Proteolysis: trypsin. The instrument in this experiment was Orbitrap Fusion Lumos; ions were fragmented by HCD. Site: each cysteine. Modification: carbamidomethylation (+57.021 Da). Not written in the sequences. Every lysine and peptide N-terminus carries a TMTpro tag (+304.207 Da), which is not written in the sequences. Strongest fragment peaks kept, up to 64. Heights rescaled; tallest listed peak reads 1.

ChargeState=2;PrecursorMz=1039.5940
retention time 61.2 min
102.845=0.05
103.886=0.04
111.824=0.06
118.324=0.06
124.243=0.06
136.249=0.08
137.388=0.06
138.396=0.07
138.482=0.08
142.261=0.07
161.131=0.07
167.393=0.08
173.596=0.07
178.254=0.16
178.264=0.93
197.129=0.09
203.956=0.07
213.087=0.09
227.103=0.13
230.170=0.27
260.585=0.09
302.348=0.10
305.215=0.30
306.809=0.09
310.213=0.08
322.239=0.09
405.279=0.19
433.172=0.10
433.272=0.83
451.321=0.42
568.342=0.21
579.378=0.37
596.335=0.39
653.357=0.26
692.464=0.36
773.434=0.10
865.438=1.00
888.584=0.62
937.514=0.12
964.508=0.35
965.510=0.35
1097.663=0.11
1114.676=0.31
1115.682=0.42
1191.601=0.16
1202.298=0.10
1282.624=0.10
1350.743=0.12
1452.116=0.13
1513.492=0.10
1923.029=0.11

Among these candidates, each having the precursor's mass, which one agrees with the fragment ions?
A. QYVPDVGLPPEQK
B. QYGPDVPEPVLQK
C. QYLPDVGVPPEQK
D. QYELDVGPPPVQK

Candidate B, QYGPDVPEPVLQK.

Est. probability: 99%
Fragment ions: y1 at 451.321, y2 at 579.378, y3 at 692.464, y5 at 888.584, y7 at 1114.676, b1 at 433.272, b2 at 596.335, b3 at 653.357, b5 at 865.438, b6 at 964.508, y7-NH3 at 1097.663, a1 at 405.279, a2 at 568.342, int(VP) at 197.129, int(PD) at 213.087, int(PE) at 227.103, int(PVL) at 310.213, int(YGPD) at 433.172, intact tag at 305.215, b6 13C at 965.510, y7 13C at 1115.682